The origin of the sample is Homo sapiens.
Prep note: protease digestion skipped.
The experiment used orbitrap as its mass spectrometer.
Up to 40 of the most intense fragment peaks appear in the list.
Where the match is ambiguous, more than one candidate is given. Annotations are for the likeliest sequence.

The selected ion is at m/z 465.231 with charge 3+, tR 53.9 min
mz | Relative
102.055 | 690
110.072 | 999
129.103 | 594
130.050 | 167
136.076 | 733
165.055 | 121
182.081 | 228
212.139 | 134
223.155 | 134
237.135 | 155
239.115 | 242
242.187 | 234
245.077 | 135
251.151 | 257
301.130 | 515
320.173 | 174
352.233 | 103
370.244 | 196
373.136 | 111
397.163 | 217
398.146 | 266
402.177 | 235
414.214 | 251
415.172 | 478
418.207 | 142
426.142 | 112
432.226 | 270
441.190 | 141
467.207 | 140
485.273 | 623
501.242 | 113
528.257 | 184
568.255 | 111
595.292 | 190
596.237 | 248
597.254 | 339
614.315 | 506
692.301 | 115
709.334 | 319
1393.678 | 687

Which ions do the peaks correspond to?
182.081 y1 +Y
432.226 y3 +HL
595.292 y4 +Y
709.334 y5 +N
242.187 b2 +KL
370.244 b3 +Q
485.273 b4 +D
614.315 b5 +E
414.214 y3-18
692.301 y5-17
352.233 b3-18
1393.678 p
373.136 internal-QDE
415.172 internal-NYH
528.257 internal-NYHL
102.055 imm. E
110.072 imm. H
136.076 imm. Y

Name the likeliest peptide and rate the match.
KLQDEANYHLY
Probability correct: 99%

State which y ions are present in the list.
y1, y3, y4 and y5.

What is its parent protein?
Receptor-interacting serine/threonine-protein kinase 1 (RIPK1, Q13546), residues 377 to 387.

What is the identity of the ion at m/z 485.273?
Peak at m/z 485.273, assigned b4: the first 4 residues (KLQD), charge 1+.

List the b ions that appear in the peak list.
b2, b3, b4 and b5.